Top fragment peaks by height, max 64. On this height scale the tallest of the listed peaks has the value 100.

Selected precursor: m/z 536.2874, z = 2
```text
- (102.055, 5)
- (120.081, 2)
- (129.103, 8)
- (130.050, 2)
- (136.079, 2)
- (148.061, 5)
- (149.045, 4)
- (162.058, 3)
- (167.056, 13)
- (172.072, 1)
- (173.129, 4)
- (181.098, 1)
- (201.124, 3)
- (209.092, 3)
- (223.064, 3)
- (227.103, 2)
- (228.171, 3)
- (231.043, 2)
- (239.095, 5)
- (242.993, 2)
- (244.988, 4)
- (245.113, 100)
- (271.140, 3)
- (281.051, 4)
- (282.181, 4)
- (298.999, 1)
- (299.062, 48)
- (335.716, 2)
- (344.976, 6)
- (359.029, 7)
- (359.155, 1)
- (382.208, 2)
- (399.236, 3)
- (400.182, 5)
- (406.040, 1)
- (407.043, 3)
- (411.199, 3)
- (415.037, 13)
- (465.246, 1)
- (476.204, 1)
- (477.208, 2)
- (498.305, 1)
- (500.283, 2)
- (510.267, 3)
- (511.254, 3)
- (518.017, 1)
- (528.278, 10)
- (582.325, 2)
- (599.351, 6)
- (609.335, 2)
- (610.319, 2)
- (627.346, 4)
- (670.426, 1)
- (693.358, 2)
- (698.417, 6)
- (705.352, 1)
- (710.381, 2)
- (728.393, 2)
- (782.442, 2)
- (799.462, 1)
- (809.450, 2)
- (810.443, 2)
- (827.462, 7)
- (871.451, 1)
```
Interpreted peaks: 102.055 [imm(E)], 130.050 [y(1)-18], 148.061 [y(1)], 172.072 [internal-GN], 173.129 [a(2)], 201.124 [b(2)], 227.103 [y(2)-18], 228.171 [internal-VK], 245.113 [y(2)], 271.140 [internal-GNV], 282.181 [b(3)-18], 399.236 [internal-VKGN], 400.182 [internal-GNVE], 582.325 [b(6)-17], 599.351 [b(6)], 670.426 [a(7)], 698.417 [b(7)], 799.462 [a(8)], 809.450 [b(8)-18], 810.443 [b(8)-17], 827.462 [b(8)], 871.451 [y(8)]
Assignment: VTVKGNVEPE, 0.99
Modified residues: none | Elemental formula: C46H78N12O17 | Monoisotopic mass: 1070.5608 Da | Mass error: -0.5 ppm | Matched intensity: 47% | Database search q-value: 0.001 | Cleavage: one end was not made by the enzyme | Order taken from the database: V1-T2, V3-N6

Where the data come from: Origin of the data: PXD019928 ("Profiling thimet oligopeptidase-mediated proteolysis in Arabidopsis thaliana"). Sample organism: Arabidopsis thaliana. Sample details: strain: Col-0; material: leaf (rosette); genotype: wild type; time: 6 weeks; extract: TCA/acetone extract, SCX peptide enrichment. The digestion used trypsin. The data come from Q Exactive HF-X.